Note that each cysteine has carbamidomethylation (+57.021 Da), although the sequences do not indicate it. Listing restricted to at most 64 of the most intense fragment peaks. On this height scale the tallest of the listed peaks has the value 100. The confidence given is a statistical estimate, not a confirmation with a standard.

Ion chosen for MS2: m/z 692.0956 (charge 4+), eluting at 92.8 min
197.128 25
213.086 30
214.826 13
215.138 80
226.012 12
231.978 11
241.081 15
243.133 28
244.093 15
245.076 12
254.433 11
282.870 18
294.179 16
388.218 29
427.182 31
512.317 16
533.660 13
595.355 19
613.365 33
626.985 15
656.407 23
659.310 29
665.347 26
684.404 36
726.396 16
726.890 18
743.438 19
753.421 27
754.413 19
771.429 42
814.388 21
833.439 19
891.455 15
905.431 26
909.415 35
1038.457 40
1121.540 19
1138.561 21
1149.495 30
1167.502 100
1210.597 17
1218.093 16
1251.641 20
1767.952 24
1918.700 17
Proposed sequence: RLIETASWGDDQAAIEQQLNNHQK
Estimated probability: 90%
Mods: none | Calculated monoisotopic mass: 2764.3529 Da | Error: +0.2 ppm | Explained intensity: 26% | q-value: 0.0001 | From protein: Desmoplakin b (LOC115591463, A0A671W225) | Protein positions: 222-245 | Observed mass: 2764.353 Da | Residues the ladder does not order: R1-E4, W8-A14, E16-K24
Ions assigned:
b7+: 771.429
b6+: 684.404
b5+: 613.365
b7-H2O+: 753.421
a6+: 656.407
y9+: 1138.561
y10+: 1251.641
y9-NH3+: 1121.540
a7+: 743.438
b7-NH3+: 754.413
b5-H2O+: 595.355
b4+: 512.317
Probably mixed in: TLEEDEEELFK (2+), giving b2+ 215.138, y2+ 294.179, y5+ 665.347, y7+ 909.415, y8+ 1038.457, y9+ 1167.502

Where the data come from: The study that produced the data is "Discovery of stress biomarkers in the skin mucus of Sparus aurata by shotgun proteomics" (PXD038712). The analysed material came from Sparus aurata. Recorded for this sample: material: skin mucus; treatment: hypoxia. Digestion protease: trypsin. Measurements were performed with Q Exactive as the instrument.